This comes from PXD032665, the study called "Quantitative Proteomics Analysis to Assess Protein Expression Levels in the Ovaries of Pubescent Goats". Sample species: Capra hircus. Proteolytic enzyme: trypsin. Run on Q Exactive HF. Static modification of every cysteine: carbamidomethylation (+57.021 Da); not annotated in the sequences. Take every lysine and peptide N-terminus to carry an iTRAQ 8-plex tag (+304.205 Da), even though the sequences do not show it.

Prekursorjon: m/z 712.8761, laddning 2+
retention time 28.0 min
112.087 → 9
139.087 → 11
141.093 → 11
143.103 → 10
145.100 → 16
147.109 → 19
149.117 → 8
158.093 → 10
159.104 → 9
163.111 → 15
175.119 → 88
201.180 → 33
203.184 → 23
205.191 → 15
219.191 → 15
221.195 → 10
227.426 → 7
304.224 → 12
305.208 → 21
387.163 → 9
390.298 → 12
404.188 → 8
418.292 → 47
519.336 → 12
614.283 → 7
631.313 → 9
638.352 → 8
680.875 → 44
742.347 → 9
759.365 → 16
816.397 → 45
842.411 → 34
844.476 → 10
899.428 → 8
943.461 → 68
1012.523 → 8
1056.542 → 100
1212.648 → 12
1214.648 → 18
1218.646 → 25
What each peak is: 112.087 immonium R-NH3 | 158.093 y1-NH3 | 175.119 y1 | 305.208 tag ion | 387.163 y3-NH3 | 390.298 a1 | 404.188 y3 | 418.292 b1 | 519.336 b2 | 614.283 y5-NH3 | 631.313 y5 | 680.875 p-CH4SO++ | 742.347 y6-NH3 | 759.365 y6 | 844.476 b5-CH4SO
Best candidate: LTM[Oxidation]QNLNDR [0.65]; ITM[Oxidation]QNLNDR [0.35]
Measured neutral mass: 1423.738 Da